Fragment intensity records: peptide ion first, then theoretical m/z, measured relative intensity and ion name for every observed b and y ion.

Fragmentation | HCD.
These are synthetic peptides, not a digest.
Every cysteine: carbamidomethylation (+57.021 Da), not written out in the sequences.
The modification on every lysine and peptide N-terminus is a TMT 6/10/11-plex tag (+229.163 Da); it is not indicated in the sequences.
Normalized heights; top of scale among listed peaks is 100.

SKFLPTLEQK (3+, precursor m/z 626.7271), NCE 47
317.202; 24 = b1 | 337.734; 60 = b2^2 | 376.276; 64 = y1 |
411.268; 100 = b3^2 | 467.810; 57 = b4^2 | 504.334; 45 = y2 |
516.336; 11 = b5^2 | 566.860; 14 = b6^2 | 623.402; 2 = b7^2 |
633.377; 29 = y3 | 674.460; 24 = b2 | 746.461; 14 = y4 |
821.529; 22 = b3 | 847.509; 8 = y5 | 934.613; 8 = b4 |
944.561; 16 = y6 | 1031.665; 1 = b5 | 1057.646; 2 = y7

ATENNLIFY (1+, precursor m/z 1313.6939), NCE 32
301.207; 10 = b1 | 402.255; 8 = b2 | 531.298; 17 = b3 |
645.341; 17 = b4 | 759.383; 77 = b5 | 872.468; 100 = b6 |
985.552; 66 = b7 | 1132.620; 22 = b8

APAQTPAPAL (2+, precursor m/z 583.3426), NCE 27
203.139; 2 = y2 | 300.192; 100 = y3 | 371.229; 2 = y4 |
468.282; 18 = y5 | 469.297; 4 = b3 | 569.329; 4 = y6 |
597.356; 14 = b4 | 697.388; 1 = y7 | 698.403; 39 = b5 |
865.478; 2 = y9 | 866.493; 68 = b7 | 1034.583; 1 = b9

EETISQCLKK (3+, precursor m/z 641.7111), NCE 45
359.213; 63 = b1 | 376.276; 100 = y1 | 488.255; 71 = b2 |
589.303; 94 = b3 | 702.387; 31 = b4 | 718.439; 12 = y8^2 |
733.534; 15 = y2 | 782.960; 12 = y9^2 | 789.419; 29 = b5 |
917.478; 15 = b6 | 1006.648; 15 = y4 | 1077.508; 23 = b7

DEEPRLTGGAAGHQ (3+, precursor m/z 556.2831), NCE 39
147.076; 62 = y1 | 284.135; 34 = y2 | 341.157; 9 = y3 |
345.197; 31 = b1 | 412.194; 4 = y4 | 428.722; 12 = b5^2 |
474.240; 30 = b2 | 532.783; 11 = y11^2 | 535.788; 1 = b7^2 |
540.253; 1 = y6 | 564.298; 2 = b8^2 | 592.809; 17 = b9^2 |
597.274; 3 = y7 | 603.282; 60 = b3 | 628.328; 39 = b10^2 |
663.846; 39 = b11^2 | 692.357; 100 = b12^2 | 698.322; 2 = y8 |
700.335; 1 = b4 | 760.886; 3 = b13^2 | 811.406; 2 = y9 |
1383.707; 3 = b12

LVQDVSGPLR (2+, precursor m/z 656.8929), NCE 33
175.119; 50 = y1 | 343.254; 50 = b1 | 442.323; 33 = b2 |
628.378; 100 = y6 | 685.408; 100 = b4 | 928.530; 17 = b7 |
970.532; 17 = y9

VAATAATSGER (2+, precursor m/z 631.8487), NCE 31
175.119; 75 = y1 | 304.162; 2 = y2 | 329.239; 100 = b1 |
361.183; 4 = y3 | 400.276; 42 = b2 | 448.215; 7 = y4 |
549.263; 6 = y5 | 572.361; 18 = b4 | 620.300; 11 = y6 |
643.398; 26 = b5 | 691.337; 16 = y7 | 714.435; 28 = b6 |
792.385; 19 = y8 | 815.482; 15 = b7 | 863.422; 24 = y9 |
902.514; 6 = b8 | 934.459; 65 = y10 | 959.536; 4 = b9 |
1088.578; 20 = b10

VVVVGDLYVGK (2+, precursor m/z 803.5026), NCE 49
329.239; 100 = b1 | 376.276; 12 = y1 | 428.307; 72 = b2 |
433.297; 26 = y2 | 527.375; 29 = b3 | 532.366; 10 = y3 |
626.444; 7 = b4 | 683.465; 2 = b5 | 695.429; 4 = y4 |
798.492; 15 = b6 | 808.513; 3 = y5 | 911.576; 2 = b7 |
980.561; 1 = y7

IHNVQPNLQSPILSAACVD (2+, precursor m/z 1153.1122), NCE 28
233.113; 1 = y2 | 343.254; 9 = b1 | 393.144; 19 = y3 |
464.181; 5 = y4 | 480.313; 9 = b2 | 535.218; 3 = y5 |
594.356; 9 = b3 | 622.250; 16 = y6 | 637.364; 20 = b9^2 |
680.880; 44 = b10^2 | 693.424; 28 = b4 | 729.407; 10 = b11^2 |
735.334; 18 = y7 | 785.949; 65 = b12^2 | 821.483; 100 = b5 |
842.491; 66 = b13^2 | 886.007; 35 = b14^2 | 918.536; 2 = b6 |
921.525; 23 = b15^2 | 945.471; 30 = y9 | 957.044; 64 = b16^2 |
1037.059; 33 = b17^2 | 1086.594; 16 = b18^2 | 1145.663; 25 = b8 |
1160.562; 5 = y11 | 1273.721; 46 = b9 | 1360.753; 42 = b10 |
1484.741; 13 = y14 | 1570.890; 16 = b12 | 1683.974; 13 = b13 |
1771.006; 2 = b14 | 1913.081; 2 = b16

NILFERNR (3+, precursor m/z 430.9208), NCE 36
175.119; 55 = y1 | 223.135; 25 = y3^2 | 287.656; 3 = y4^2 |
289.162; 16 = y2 | 344.213; 94 = b1 | 361.191; 8 = y5^2 |
417.733; 14 = y6^2 | 445.263; 5 = y3 | 457.297; 100 = b2 |
474.275; 11 = y7^2 | 501.800; 10 = b6^2 | 570.381; 46 = b3 |
574.306; 4 = y4 | 717.450; 12 = b4 | 721.374; 10 = y5 |
834.458; 6 = y6 | 846.492; 8 = b5 | 947.542; 2 = y7